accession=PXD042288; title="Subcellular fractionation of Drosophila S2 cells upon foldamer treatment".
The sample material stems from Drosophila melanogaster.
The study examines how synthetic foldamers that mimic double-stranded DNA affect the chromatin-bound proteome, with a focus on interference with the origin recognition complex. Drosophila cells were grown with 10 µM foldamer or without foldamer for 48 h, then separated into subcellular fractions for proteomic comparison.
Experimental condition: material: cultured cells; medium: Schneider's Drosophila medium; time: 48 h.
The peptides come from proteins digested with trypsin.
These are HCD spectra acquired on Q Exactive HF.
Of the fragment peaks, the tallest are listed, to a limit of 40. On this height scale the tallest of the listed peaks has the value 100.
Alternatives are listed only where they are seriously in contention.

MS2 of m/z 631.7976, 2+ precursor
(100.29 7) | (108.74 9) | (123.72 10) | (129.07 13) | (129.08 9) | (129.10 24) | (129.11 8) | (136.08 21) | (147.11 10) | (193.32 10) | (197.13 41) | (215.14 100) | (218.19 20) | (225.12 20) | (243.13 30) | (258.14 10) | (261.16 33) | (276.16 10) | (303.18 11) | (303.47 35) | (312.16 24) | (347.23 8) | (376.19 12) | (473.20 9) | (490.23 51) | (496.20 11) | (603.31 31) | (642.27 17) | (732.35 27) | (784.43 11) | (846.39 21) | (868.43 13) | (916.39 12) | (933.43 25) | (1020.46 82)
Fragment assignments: y1 +K = 147.11; y2 +N = 261.16; y3 +D = 376.19; y4 +N = 490.23; y5 +I = 603.31; y6 +E = 732.35; y7 +N = 846.39; y8 +S = 933.43; y9 +S = 1020.46; b2 +EL = 243.13; y1-H2O = 129.10; y4-NH3 = 473.20; y8-NH3 = 916.39; b2-H2O = 225.12; b3-H2O = 312.16; b6-H2O = 642.27; a2 = 215.14
Matches:
1. ELSSNEINDNK, very high
Formula: C50H83N15O23
Error: +1.6 ppm
Matched intensity: 67%
Cleavages seen: 9 of 10
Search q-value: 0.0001
Protein: phosphatidylinositol-3,5-bisphosphate 3-phosphatase (Mtmr6, Q8MLR7)
Protein positions: 632-642
Species: Drosophila melanogaster
Precursor neutral mass: 1261.581 Da
Residues the ladder does not order: E1-L2